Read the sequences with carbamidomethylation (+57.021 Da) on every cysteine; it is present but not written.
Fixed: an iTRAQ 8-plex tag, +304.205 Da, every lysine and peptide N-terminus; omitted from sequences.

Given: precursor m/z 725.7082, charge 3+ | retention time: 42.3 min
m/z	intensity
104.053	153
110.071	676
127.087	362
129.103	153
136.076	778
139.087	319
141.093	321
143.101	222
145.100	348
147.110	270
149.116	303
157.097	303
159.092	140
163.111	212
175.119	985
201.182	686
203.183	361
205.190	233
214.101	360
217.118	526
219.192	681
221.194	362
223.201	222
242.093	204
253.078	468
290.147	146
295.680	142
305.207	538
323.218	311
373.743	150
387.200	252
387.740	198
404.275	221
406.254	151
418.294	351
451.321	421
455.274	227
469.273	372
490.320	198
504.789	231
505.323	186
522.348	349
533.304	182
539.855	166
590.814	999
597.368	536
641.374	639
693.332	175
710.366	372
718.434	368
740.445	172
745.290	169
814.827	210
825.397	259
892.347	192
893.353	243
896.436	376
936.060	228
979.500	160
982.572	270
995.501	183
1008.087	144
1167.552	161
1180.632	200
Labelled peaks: {"M immonium": 104.05, "Y immonium": 136.08, "y1": 175.12, "b2 2+": 295.68, "b4 2+": 387.74, "b5 2+": 469.27, "b6 2+": 504.79, "b7 2+": 533.30, "b8 2+": 590.81, "y5-NH3": 693.33, "y5": 710.37, "y6": 825.40, "y7": 896.44, "y8": 995.50, "y10": 1167.55, "b8": 1180.63}
Top candidate: REIAYAGDVADQMYIR
Match probability: 0.99
Mods: only the fixed ones
Calculated mass: 2174.1097 Da
Precursor error: -3.2 ppm
Intensity explained: 28%
Cleavages seen: 10 of 15
Protein match: Putative von Willebrand factor A domain-containing protein 7 (C7M84_010982, A0A3R7NYX3)
Protein's organism: Penaeus vannamei
Specificity: one end was not made by the enzyme

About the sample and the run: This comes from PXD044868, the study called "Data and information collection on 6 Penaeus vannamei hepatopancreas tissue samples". Origin (species): Penaeus vannamei. Shrimp (Penaeus vannamei) were injected with dsRNA against interferon regulatory factor (PvIRF) or control EGFP dsRNA, then infected with white spot syndrome virus 12 h later. Hepatopancreas was collected 12 h after infection, pooled into three subgroups per group, and profiled by iTRAQ quantitative proteomics. Recorded for this sample: material: hepatopancreas; treatment: white spot syndrome virus infection; time: 12 h post infection. Protease for the digest: trypsin. Recorded on Q Exactive HF.